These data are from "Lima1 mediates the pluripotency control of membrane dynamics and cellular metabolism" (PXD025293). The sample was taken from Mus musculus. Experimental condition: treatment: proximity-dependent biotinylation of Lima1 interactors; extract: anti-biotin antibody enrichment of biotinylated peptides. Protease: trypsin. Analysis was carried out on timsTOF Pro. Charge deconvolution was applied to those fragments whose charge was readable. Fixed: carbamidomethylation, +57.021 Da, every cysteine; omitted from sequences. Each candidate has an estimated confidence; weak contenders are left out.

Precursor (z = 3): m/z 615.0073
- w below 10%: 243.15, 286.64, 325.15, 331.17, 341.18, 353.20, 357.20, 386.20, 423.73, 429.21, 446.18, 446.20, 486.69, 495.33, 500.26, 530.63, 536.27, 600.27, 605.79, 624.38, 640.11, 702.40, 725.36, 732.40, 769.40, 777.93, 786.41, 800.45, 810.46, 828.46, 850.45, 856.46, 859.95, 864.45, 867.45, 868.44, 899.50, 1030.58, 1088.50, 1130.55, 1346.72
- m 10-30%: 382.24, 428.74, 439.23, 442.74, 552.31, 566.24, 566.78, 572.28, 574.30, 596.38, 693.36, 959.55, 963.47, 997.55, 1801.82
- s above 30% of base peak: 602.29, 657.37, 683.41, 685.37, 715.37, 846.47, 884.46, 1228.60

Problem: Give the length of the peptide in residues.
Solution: A total of 15 residues.

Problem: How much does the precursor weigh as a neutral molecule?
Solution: Result 1842.000 Da; calc: (m/z − 1.00728) × 3.

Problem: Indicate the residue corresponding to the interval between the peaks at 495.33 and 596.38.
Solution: Here the gap is 101.05, a match for threonine (T) with its residue mass of 101.05.

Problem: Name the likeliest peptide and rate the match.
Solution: KQEWIQAIYSTIHLL
Probability: 0.99

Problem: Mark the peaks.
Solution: 286.64 = b4++ | 382.24 = y3 | 386.20 = b3 | 429.21 = internal-EWI | 439.23 = internal-STIH | 442.74 = b7++ | 495.33 = y4 | 572.28 = b4 | 596.38 = y5 | 657.37 = a5 | 683.41 = y6 | 685.37 = b5 | 828.46 = y7-H2O | 846.47 = y7 | 856.46 = b14++ | 884.46 = b7 | 959.55 = y8 | 997.55 = b8

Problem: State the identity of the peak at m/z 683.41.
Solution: m/z 683.41: y6, the last 6 residues (STIHLL), charge 1+.

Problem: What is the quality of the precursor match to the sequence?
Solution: The computed m/z is 615.0086; the error is therefore -2.1 ppm.

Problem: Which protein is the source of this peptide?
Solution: Switch-associated protein 70 (Swap70, Q6A028), residues 294 to 308.

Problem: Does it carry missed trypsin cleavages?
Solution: 1: after K1.